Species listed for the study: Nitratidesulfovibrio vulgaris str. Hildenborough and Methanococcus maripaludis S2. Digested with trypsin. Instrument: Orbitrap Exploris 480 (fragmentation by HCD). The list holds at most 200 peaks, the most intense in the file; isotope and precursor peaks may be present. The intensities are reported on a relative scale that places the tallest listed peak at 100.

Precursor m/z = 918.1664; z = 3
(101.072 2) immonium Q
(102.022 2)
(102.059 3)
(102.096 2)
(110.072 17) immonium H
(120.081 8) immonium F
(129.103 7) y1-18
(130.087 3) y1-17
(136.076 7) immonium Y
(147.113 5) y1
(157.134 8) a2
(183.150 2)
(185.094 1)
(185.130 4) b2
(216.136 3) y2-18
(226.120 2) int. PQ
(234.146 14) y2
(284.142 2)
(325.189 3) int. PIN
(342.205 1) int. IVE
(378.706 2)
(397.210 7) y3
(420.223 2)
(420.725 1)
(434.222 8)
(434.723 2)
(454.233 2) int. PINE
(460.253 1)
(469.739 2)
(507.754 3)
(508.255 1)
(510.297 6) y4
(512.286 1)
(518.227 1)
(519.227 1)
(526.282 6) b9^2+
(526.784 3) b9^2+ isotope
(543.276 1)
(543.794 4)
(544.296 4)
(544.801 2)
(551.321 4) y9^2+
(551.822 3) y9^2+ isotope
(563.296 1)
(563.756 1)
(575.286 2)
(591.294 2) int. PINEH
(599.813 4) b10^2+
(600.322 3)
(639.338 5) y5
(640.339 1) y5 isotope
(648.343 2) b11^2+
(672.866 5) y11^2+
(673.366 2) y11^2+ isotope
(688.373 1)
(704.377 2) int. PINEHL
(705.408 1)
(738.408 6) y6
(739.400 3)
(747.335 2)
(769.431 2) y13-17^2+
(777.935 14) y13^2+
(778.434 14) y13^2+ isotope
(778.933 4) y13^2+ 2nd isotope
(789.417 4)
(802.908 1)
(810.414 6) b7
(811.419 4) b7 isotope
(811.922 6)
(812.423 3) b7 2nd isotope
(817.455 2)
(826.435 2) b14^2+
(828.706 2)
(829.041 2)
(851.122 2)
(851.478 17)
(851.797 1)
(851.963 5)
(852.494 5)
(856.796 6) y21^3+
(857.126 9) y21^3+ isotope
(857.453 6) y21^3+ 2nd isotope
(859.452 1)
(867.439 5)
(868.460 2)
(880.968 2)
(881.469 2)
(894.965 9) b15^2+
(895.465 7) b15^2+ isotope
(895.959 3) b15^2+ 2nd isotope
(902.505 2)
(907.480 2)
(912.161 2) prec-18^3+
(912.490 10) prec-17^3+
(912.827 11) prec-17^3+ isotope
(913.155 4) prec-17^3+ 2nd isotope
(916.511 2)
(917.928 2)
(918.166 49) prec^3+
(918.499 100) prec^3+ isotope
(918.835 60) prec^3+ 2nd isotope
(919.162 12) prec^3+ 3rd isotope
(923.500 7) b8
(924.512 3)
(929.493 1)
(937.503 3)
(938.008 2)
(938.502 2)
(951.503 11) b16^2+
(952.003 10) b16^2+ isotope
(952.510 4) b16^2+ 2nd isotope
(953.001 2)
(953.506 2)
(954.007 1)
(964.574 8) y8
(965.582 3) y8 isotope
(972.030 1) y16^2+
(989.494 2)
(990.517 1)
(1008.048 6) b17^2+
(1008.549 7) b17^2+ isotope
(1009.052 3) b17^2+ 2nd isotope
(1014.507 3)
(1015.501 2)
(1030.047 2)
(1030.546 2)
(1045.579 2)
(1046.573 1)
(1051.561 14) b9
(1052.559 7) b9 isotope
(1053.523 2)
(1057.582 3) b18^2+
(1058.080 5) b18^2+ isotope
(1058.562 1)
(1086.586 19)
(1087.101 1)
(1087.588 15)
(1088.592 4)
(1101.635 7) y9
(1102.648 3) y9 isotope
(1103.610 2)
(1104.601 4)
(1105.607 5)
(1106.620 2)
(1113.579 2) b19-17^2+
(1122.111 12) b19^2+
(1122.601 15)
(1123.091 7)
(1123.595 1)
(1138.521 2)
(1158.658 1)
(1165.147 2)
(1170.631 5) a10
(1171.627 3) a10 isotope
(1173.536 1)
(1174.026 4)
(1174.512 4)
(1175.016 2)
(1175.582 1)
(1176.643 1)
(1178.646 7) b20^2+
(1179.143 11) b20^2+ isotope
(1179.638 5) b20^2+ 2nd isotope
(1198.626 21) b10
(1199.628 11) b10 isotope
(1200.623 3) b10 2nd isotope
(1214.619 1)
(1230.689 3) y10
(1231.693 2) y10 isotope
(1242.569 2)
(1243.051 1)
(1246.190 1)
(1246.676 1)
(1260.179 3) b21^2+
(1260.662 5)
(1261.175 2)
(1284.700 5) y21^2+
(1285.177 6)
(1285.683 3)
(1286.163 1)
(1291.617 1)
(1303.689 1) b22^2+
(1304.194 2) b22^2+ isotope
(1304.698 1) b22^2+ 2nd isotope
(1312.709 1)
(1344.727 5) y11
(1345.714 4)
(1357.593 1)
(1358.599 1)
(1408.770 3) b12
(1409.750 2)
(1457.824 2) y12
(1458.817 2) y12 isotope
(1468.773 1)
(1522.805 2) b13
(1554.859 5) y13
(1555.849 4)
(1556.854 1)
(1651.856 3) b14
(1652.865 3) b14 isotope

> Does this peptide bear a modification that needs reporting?
None.

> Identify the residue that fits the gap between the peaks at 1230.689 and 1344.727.
The spacing of 114.038 matches asparagine (N), whose residue mass is 114.043.

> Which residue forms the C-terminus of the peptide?
Lysine (K).

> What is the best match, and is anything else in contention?
ALPQREDIQFPINEHLIVELYSK
Certainty: 99%
Probably mixed in: DKPWGYGGYFADPDGHPWEVAHVPSLTLDVEGR (4+), giving y4 at 460.253, y7 at 789.417, y8 at 902.505, y10 at 1086.586, b11 at 1242.569, b12 at 1357.593